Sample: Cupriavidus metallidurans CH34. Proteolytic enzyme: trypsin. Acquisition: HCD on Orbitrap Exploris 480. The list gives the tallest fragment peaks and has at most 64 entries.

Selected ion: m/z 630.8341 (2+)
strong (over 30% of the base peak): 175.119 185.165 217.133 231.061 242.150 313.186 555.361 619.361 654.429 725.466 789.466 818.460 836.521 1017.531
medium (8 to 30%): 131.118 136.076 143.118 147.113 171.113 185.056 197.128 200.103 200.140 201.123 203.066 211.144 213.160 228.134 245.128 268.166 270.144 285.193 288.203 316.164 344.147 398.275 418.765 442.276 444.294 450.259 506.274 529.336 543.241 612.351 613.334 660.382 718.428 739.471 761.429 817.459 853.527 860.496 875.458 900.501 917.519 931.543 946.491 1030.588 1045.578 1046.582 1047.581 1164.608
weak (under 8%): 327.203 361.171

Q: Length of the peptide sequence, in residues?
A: 11 amino acid residues.

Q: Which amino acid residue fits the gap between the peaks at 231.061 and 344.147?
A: With a residue mass of 113.084, leucine or isoleucine (L/I) matches the gap of 113.086.

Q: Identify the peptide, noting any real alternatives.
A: DDLQAVIAM[+15.9949]LR - 99%

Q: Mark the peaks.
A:
y7-CH4SO	725.466
y1	175.119
y7	789.466
y6-CH4SO	654.429
y5	619.361
y5-CH4SO	555.361
b2	231.061
y6	718.428
y4	506.274
y8-CH4SO	853.527
b3	344.147
y4-CH4SO	442.276
y8	917.519
a2	203.066
b5	543.241
y8-NH3	900.501
y2	288.203
Likely co-fragmented peptide: AALGIPPLPLTAK (2+, m/z 631.40): y1 147.113, b4 313.186, y5 529.336, y7 739.471, y8 836.521